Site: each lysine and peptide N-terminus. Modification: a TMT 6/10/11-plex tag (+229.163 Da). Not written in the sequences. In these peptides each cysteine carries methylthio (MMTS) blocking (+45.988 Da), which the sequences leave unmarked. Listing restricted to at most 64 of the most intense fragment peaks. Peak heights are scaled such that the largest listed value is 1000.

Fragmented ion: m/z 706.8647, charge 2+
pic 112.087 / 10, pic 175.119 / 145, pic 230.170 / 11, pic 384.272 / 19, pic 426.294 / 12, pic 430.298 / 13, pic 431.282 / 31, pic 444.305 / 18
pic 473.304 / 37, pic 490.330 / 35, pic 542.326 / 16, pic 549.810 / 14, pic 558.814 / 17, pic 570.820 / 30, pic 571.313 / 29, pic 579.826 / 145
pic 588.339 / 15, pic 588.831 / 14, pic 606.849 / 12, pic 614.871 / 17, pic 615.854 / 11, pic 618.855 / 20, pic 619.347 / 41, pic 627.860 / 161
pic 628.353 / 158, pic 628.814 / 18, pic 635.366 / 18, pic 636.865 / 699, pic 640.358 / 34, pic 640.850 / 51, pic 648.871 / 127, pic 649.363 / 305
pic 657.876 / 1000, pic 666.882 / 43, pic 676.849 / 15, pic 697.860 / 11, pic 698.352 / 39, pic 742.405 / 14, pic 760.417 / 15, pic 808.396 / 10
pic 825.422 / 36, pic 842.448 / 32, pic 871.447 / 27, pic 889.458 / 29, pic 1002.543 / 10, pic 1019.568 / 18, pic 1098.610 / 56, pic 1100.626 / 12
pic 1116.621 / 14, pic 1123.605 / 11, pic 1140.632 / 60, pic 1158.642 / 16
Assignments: 175.119 [y1], 444.305 [y3], 473.304 [b2], 426.294 [y3-H2O], 842.448 [y7-H3PO4], 542.326 [b3-H3PO4], 742.405 [b5-H3PO4], 871.447 [b6-H3PO4], 1140.632 [b8-H3PO4], 570.820 [b8-H3PO4++], 657.876 [prec-H3PO4++], 697.860 [prec-H2O++], 698.352 [prec-NH3++], 112.087 [immonium R-NH3], 230.170 [intact tag]
Ranked matches:
#1 SRS[+79.9663]AEELRR | almost certain, 98%
Theoretical neutral mass: 1411.7136 Da
Error: +0.9 ppm
Explained intensity: 39%
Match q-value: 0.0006
Protein: Periaxin (Prx, O55103)
Residues whose order the peaks leave open: S1-R2, S3-E6, L7-R8

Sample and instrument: Taxonomy: Mus musculus. Digestion protease: trypsin. Acquisition instrument: Orbitrap Fusion Lumos.